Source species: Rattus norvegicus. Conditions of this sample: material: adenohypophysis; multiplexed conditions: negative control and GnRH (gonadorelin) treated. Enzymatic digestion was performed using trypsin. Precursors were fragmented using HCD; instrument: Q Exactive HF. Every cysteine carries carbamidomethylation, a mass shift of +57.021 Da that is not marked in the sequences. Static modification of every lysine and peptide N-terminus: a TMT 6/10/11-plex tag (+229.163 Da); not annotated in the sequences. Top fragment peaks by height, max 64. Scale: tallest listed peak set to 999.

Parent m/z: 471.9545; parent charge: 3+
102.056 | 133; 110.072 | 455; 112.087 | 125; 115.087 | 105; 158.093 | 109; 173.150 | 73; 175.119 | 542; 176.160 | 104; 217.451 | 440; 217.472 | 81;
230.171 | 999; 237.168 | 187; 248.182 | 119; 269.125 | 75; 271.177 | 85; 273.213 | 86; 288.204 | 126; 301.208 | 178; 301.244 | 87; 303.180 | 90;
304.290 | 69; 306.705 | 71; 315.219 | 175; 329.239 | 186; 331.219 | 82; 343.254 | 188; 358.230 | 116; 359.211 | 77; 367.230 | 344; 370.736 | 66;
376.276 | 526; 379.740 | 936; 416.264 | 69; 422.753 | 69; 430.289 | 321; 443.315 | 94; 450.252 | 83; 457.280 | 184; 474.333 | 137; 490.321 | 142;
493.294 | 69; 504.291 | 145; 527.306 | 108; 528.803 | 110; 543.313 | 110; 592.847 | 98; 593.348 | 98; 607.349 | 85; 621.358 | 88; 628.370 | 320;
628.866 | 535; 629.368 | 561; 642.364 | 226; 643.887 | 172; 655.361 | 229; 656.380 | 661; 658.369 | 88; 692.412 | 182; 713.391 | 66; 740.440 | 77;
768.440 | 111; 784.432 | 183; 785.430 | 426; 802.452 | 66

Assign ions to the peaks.
376.276 (y1) | 237.168 (y2++) | 315.219 (y3++) | 379.740 (y4++) | 543.313 (y7++) | 329.239 (b1) | 430.289 (b2) | 656.380 (b4) | 785.430 (b5) | 306.705 (y3-NH3++) | 370.736 (y4-H2O++) | 301.244 (a1) | 102.056 (Imm-E) | 112.087 (Imm-R-NH3) | 230.171 (intact tag)

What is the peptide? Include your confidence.
VTPEERPK [firm, 98%]

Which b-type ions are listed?
b1, b2, b4 and b5.